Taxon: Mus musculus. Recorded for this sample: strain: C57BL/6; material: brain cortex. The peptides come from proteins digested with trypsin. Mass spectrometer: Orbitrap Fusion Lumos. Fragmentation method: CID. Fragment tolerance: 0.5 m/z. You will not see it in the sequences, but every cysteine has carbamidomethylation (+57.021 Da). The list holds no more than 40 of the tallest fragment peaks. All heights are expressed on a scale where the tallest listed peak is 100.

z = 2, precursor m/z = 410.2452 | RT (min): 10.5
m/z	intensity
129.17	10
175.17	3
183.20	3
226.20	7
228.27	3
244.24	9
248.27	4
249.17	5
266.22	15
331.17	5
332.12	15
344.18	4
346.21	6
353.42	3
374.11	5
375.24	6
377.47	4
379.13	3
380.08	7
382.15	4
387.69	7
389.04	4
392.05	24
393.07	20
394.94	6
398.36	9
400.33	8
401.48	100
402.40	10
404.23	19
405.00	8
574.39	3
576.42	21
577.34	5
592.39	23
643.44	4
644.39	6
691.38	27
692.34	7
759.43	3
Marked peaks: 244.24 [y(2)], 592.39 [y(6)], 691.38 [y(7)], 228.27 [b(2)], 576.42 [b(6)], 129.17 [y(1)-18], 226.20 [y(2)-18], 574.39 [y(6)-18], 401.48 [precursor-18^2], 577.34 [b(6) isotope], 692.34 [y(7) isotope]
Best candidate: KVGGPHPK, 0.90
Theoretical neutral mass: 818.4763 Da; Precursor mass error: -0.5 ppm; Intensity explained: 49%; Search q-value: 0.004; From protein: Nectin-1 (Nectin1, Q9JKF6); Observed mass: 818.476 Da